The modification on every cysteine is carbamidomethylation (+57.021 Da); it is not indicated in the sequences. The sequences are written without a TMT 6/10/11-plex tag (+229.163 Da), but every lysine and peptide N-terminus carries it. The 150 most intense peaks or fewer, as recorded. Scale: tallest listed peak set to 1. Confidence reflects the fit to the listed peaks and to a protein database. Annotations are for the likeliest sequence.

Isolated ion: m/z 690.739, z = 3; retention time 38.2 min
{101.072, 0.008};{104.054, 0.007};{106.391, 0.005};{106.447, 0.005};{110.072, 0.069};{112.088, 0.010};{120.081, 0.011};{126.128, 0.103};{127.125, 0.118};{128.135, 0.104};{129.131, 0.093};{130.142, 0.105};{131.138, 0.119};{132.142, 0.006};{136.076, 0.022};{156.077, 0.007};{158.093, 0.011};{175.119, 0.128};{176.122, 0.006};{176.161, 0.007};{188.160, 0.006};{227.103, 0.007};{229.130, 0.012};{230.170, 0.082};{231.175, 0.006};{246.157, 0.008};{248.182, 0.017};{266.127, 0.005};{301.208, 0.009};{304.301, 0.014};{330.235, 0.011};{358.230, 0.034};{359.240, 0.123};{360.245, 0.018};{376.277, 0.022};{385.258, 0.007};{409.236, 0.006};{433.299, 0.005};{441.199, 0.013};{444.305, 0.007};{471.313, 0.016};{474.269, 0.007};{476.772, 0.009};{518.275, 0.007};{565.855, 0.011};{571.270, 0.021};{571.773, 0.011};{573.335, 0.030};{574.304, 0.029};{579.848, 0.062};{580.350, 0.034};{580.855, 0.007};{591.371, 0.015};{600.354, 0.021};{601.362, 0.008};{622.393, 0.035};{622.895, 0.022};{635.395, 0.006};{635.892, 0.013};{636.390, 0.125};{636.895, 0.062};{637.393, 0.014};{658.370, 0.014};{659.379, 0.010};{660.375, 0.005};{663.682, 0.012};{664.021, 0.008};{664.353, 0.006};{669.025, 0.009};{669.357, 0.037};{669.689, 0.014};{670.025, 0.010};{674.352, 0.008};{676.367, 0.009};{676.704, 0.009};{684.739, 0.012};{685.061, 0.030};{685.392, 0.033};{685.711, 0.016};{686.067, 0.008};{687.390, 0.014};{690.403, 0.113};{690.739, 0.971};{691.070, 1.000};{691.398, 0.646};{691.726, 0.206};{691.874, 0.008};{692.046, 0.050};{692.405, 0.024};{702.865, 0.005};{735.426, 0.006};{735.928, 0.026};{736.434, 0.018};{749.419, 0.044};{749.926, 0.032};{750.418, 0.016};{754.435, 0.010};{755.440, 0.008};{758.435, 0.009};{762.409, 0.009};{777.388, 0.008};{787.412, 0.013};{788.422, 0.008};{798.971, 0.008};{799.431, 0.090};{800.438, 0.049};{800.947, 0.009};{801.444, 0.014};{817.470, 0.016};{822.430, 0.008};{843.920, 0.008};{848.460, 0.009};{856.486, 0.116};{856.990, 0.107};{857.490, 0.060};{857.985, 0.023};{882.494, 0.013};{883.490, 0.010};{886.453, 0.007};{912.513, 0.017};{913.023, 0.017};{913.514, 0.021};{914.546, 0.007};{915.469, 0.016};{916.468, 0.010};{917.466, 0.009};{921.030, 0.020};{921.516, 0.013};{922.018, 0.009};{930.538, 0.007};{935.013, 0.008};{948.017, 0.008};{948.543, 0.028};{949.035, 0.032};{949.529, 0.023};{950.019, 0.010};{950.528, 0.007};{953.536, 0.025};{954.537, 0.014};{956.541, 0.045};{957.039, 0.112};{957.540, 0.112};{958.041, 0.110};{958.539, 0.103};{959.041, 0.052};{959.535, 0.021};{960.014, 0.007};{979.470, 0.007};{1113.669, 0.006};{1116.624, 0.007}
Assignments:
175.119,y1
246.157,y2
359.240,y3
474.269,y4
573.335,y5
799.431,y7
912.513,y8
635.395,y9++
735.928,y11++
358.230,b1
471.313,b2
600.354,b3
687.390,b4
579.848,b6++
636.390,b7++
798.971,b10++
856.486,b11++
948.543,b13++
158.093,y1-NH3
229.130,y2-NH3
330.235,a1
684.739,precursor-H2O+++
685.061,precursor-NH3+++
690.739,precursor+++
227.103,int PE
441.199,int PEVD
101.072,Q immonium
112.088,R-NH3 immonium
230.170,tag ion
126.128,tag reporter
127.125,tag reporter
128.135,tag reporter
129.131,tag reporter
130.142,tag reporter
131.138,tag reporter
132.142,tag reporter M+1
176.122,y1 M+1
231.175,tag ion M+1
360.245,y3 M+1
580.350,b6++ M+1
580.855,b6++ M+2
601.362,b3 M+1
636.895,b7++ M+1
637.393,b7++ M+2
685.392,precursor-NH3+++ M+1
691.070,precursor+++ M+1
691.398,precursor+++ M+2
736.434,y11++ M+1
800.438,y7 M+1
801.444,y7 M+2
856.990,b11++ M+1
857.490,b11++ M+2
857.985,b11++ M+3
ID: QLESNKIPEVDLAR
P(correct): 99%
Other candidates: none found
Mods: only the fixed ones
Explained intensity: 70%
Bonds covered: 12 of 13
From protein: Prosaposin (Psap, P10960)
Taxon: Rattus norvegicus

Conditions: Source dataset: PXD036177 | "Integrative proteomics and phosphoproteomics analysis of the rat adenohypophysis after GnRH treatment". The biological material was derived from Rattus norvegicus. The sample: material: adenohypophysis; multiplexed conditions: negative control and GnRH (gonadorelin) treated. The protease here was trypsin. MS instrument: Q Exactive HF | fragmentation: HCD.